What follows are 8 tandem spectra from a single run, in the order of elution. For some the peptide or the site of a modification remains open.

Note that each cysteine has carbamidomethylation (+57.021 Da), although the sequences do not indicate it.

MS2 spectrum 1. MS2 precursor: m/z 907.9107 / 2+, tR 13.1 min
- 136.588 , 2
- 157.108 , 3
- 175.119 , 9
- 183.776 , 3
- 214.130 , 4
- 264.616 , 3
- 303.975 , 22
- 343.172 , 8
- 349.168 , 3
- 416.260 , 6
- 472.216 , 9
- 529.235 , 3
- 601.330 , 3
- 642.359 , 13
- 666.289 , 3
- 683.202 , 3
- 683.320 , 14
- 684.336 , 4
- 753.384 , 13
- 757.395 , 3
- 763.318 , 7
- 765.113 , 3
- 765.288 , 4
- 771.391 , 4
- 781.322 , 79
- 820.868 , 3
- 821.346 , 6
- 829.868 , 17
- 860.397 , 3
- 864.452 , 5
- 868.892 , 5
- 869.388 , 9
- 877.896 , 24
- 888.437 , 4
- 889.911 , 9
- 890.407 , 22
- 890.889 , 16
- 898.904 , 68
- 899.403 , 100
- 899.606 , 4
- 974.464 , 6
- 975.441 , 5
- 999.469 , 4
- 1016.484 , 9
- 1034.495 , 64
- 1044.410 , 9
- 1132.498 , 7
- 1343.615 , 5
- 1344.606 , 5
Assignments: no ion series assigned
Likeliest peptide: no reliable match

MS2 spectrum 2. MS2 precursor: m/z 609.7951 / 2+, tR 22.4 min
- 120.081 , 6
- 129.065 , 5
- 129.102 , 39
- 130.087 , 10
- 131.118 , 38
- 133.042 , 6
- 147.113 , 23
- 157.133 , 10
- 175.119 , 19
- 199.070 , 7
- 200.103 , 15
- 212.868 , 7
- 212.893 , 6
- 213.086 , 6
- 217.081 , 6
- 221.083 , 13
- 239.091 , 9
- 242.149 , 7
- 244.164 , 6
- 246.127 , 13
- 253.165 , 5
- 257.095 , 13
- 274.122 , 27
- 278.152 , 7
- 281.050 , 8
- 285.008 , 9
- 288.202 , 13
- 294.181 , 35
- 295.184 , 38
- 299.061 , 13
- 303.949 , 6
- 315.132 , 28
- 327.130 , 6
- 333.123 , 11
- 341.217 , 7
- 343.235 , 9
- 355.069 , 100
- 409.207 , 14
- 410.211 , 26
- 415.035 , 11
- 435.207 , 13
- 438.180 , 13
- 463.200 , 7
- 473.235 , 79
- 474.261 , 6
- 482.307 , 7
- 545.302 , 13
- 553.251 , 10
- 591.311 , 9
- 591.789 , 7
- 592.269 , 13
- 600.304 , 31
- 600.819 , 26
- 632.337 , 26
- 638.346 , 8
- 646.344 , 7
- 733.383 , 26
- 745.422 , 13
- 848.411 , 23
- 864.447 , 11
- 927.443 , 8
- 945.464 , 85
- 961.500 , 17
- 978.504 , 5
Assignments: 175.119 -> y1 +R | 288.202 -> y2 +I | 545.302 -> y5 +GAE | 733.383 -> y7 +ST | 848.411 -> y8 +N[+0.9840] | 945.464 -> y9 +P | 473.235 -> y9²⁺ | 553.251 -> y10²⁺ +C | 274.122 -> b2 +LC | 927.443 -> y9-H2O | 246.127 -> a2 | 133.042 -> immonium C(cam)
Likeliest peptide: LCPN[+0.9840]STGAEIR
ID confidence: high
Mods: deamidation on N4; Monoisotopic mass: 1217.5710 Da; Precursor error: +3.8 ppm; Intensity explained: 29%; Organism: Homo sapiens; Order not fixed by the main ion series: S5-T6, G7-E9

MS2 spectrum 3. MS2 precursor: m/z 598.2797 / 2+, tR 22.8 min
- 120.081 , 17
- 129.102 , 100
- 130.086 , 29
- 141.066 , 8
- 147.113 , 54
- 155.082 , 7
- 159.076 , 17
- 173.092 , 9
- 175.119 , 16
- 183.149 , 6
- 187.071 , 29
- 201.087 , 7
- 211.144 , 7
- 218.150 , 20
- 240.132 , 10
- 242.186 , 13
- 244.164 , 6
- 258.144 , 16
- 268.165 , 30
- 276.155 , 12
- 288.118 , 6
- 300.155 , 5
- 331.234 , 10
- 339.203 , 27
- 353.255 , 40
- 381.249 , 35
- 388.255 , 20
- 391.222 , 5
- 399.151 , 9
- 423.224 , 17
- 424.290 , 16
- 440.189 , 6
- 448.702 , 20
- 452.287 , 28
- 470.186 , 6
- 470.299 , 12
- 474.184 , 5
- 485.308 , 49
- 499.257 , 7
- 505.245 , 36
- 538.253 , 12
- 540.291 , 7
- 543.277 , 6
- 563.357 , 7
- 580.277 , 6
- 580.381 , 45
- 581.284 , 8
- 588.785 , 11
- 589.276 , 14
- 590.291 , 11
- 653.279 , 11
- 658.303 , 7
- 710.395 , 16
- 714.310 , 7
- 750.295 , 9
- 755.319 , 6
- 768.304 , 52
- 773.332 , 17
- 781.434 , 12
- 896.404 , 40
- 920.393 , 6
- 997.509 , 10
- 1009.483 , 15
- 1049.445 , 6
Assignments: 147.113 -> y1 +K | 276.155 -> y2 +E | 423.224 -> y3 +F | 538.253 -> y4 +D | 653.279 -> y5 +D | 768.304 -> y6 +D | 896.404 -> y7 +K | 448.702 -> y7²⁺ | 1009.483 -> y8 +L | 505.245 -> y8²⁺ | 187.071 -> b2 +GE | 300.155 -> b3 +L | 543.277 -> b5 +KD | 658.303 -> b6 +D | 773.332 -> b7 +D | 920.393 -> b8 +F | 1049.445 -> b9 +E | 129.102 -> y1-H2O | 130.086 -> y1-NH3 | 258.144 -> y2-H2O | 750.295 -> y6-H2O | 440.189 -> y7-NH3²⁺ | 755.319 -> b7-H2O | 159.076 -> a2 | 589.276 -> p-H2O²⁺ | 242.186 -> LK internal | 474.184 -> KDDD internal | 120.081 -> immonium F
Likeliest peptide: GELKDDDFEK
ID confidence: high
Mods: none; Monoisotopic mass: 1194.5404 Da; Precursor error: +3.7 ppm; Intensity explained: 52%; Organism: Homo sapiens; Order not fixed by the main ion series: G1-E2

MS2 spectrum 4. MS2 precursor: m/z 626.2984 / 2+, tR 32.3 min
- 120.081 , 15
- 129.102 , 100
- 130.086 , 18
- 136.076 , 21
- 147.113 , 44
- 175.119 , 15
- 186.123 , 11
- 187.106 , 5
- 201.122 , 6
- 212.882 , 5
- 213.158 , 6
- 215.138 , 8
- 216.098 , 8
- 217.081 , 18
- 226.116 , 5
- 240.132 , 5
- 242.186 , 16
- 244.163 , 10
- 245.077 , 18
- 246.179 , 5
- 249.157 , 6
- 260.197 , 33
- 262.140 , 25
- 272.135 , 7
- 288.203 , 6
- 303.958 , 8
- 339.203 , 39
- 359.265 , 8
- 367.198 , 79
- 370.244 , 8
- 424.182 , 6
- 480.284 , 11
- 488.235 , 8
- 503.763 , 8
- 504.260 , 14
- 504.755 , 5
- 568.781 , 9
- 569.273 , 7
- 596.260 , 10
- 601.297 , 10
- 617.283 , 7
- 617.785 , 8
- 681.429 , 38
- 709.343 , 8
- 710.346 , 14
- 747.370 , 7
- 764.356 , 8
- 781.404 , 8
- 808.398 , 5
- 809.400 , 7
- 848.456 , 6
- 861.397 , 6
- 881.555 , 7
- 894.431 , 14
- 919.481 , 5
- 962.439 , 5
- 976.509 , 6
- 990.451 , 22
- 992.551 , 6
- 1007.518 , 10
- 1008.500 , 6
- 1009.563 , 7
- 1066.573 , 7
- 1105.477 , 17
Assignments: 147.113 -> y1 +K | 262.140 -> y2 +D | 488.235 -> y4 +PE | 894.431 -> y7 +SRY | 1007.518 -> y8 +L | 504.260 -> y8²⁺ | 568.781 -> y9²⁺ +E | 245.077 -> b2 +DE | 601.297 -> b5 +LSR | 764.356 -> b6 +Y | 990.451 -> b8 +PE | 1105.477 -> b9 +D | 129.102 -> y1-H2O | 130.086 -> y1-NH3 | 217.081 -> a2 | 617.785 -> p-NH3²⁺ | 136.076 -> immonium Y
Likeliest peptide: DELSRYPEDK
ID confidence: high
Mods: none; Monoisotopic mass: 1250.5779 Da; Precursor error: +3.5 ppm; Intensity explained: 41%; Organism: Homo sapiens; Order not fixed by the main ion series: S4-R5, P7-E8

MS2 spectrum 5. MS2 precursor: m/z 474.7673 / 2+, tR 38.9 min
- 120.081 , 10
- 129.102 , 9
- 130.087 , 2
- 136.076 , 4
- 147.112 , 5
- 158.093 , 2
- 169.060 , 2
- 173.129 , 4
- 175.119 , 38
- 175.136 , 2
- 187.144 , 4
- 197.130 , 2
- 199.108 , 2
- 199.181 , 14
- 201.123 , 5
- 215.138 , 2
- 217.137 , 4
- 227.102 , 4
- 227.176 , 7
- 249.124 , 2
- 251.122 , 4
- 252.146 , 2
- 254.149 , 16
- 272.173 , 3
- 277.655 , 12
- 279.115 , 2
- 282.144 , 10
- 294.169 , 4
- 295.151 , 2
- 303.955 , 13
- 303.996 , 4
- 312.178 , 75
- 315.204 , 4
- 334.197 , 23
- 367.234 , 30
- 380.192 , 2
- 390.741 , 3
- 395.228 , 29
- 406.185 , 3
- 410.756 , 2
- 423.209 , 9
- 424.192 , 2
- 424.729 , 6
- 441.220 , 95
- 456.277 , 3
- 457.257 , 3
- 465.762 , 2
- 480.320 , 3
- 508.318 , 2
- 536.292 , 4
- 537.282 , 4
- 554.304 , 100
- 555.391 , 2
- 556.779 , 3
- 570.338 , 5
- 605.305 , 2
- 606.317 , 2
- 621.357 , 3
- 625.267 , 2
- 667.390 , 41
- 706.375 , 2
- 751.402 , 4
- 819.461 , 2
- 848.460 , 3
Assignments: 175.119 -> y1 +R | 312.178 -> y2 +H | 441.220 -> y3 +E | 554.304 -> y4 +L | 277.655 -> y4²⁺ | 667.390 -> y5 +L | 334.197 -> y5²⁺ | 390.741 -> y6²⁺ +I | 169.060 -> b2 +Q[-17.0265]G | 282.144 -> b3 +I | 395.228 -> b4 +L | 508.318 -> b5 +L | 158.093 -> y1-NH3 | 294.169 -> y2-H2O | 295.151 -> y2-NH3 | 423.209 -> y3-H2O | 424.192 -> y3-NH3 | 536.292 -> y4-H2O | 537.282 -> y4-NH3 | 254.149 -> a3 | 367.234 -> a4 | 480.320 -> a5 | 465.762 -> p-H2O²⁺ | 199.181 -> IL-CO internal | 227.176 -> IL internal | 380.192 -> LEH internal
Likeliest peptide: Q[-17.0265]GILLEHR
ID confidence: medium

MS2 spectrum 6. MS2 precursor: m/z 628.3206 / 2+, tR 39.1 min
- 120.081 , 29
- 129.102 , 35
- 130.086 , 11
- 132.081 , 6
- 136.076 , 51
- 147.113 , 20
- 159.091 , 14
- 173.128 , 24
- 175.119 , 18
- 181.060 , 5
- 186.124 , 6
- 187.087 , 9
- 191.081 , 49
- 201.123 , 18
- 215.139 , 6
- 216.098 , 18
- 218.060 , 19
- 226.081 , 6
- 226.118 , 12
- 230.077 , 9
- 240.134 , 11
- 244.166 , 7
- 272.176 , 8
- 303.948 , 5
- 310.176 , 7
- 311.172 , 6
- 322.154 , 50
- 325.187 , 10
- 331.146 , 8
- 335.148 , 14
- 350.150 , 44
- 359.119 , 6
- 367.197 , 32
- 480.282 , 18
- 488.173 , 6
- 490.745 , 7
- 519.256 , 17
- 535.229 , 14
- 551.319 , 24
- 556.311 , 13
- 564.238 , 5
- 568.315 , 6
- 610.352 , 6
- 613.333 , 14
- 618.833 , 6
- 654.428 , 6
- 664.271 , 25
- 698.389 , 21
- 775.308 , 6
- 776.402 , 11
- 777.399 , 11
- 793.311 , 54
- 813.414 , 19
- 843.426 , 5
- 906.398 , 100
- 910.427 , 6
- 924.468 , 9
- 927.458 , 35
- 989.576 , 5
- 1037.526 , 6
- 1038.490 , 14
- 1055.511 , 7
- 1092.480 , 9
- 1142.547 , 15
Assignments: 147.113 -> y1 +K | 310.176 -> y2 +Y | 367.197 -> y3 +G | 480.282 -> y4 +L | 551.319 -> y5 +A | 698.389 -> y6 +F | 813.414 -> y7 +N[+0.9840] | 927.458 -> y8 +N | 1055.511 -> y9 +Q | 1142.547 -> y10 +S | 201.123 -> b2 +LS | 129.102 -> y1-H2O | 130.086 -> y1-NH3 | 910.427 -> y8-NH3 | 1038.490 -> y9-NH3 | 311.172 -> b3-H2O | 173.128 -> a2 | 120.081 -> immonium F | 136.076 -> immonium Y
Likeliest peptide: LSQNN[+0.9840]FALGYK
ID confidence: high
Mods: deamidation on N5; Monoisotopic mass: 1254.6245 Da; Precursor error: +1.7 ppm; Intensity explained: 36%; Organism: Homo sapiens; Order not fixed by the main ion series: none

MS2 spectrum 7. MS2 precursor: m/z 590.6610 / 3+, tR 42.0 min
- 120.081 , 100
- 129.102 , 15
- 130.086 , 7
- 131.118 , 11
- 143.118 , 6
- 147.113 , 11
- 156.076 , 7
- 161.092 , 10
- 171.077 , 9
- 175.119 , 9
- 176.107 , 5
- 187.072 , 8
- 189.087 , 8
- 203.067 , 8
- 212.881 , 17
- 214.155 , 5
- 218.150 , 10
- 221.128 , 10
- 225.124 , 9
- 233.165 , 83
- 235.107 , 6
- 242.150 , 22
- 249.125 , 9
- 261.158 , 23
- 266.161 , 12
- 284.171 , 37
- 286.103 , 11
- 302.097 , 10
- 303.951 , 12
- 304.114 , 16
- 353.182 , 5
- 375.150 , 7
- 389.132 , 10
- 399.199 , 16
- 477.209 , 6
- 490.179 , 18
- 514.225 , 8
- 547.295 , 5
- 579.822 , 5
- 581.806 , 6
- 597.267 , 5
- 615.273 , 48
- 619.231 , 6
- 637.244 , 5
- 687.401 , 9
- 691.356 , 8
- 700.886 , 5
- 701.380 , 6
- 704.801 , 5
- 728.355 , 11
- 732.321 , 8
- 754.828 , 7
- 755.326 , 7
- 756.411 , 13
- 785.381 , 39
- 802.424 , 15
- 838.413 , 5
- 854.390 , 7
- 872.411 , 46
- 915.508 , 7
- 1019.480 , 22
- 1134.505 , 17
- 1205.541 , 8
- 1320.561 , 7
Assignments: 147.113 -> y1 +K | 218.150 -> y2 +A | 687.401 -> y6 | 802.424 -> y7 +N[+0.9840] | 915.508 -> y8 +L | 579.822 -> y10²⁺ +DK | 700.886 -> y12²⁺ +LE | 242.150 -> b2 +LQ | 129.102 -> y1-H2O | 130.086 -> y1-NH3 | 225.124 -> b2-NH3 | 353.182 -> b3-NH3 | 214.155 -> a2
Likeliest peptide: LQQLEDKLN[+0.9840]NELLAK
ID confidence: fairly high
Mods: deamidation on N9; Monoisotopic mass: 1768.9571 Da; Precursor error: +2.3 ppm; Intensity explained: 14%; Organism: Bos taurus; Order not fixed by the main ion series: L1-Q2, L4-E5, D6-K7, N10-L13

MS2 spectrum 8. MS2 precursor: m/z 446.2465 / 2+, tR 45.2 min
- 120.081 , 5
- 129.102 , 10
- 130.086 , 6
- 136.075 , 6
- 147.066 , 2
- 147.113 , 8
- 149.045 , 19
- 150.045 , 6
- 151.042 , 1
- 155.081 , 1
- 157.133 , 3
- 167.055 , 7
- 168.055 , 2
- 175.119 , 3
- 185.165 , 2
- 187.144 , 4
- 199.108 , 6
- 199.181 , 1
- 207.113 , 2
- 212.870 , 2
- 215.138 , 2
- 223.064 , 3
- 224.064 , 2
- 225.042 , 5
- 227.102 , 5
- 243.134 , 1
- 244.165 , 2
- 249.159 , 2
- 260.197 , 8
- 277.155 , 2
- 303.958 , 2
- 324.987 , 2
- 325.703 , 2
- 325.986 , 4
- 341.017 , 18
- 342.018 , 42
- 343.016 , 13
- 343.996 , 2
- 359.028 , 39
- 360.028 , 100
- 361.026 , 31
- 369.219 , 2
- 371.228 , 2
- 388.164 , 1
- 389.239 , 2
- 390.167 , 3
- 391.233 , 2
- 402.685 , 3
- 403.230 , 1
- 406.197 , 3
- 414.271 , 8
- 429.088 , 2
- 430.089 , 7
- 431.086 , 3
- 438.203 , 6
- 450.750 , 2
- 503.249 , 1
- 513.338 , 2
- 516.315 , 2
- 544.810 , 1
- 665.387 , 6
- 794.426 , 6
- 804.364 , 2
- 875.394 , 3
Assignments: 147.113 -> y1 +K | 260.197 -> y2 +L | 389.239 -> y3 +E | 665.387 -> y5 +YL | 794.426 -> y6 +E | 227.102 -> b2 +PE | 390.167 -> b3 +Y | 503.249 -> b4 +L | 129.102 -> y1-H2O | 130.086 -> y1-NH3 | 371.228 -> y3-H2O | 199.108 -> a2 | 136.075 -> immonium Y
Likeliest peptide: PEYLELK
ID confidence: fairly high
Mods: none; Monoisotopic mass: 890.4749 Da; Precursor error: +3.9 ppm; Intensity explained: 15%; Organism: Homo sapiens; Order not fixed by the main ion series: none

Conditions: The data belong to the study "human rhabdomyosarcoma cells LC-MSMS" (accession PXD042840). The sample was prepared from Homo sapiens. The sample: strain: RD cell line; EV-A71 strain H; material: cells; medium: DMEM with 2% FBS; treatment: EV-A71 infection + Pien Tze Huang; dose: 20 µg/mL Pien Tze Huang; MOI 0.01; time: 24 h. Protein digestion was performed with trypsin. Tandem mass spectra were obtained on Q Exactive HF by means of HCD fragmentation.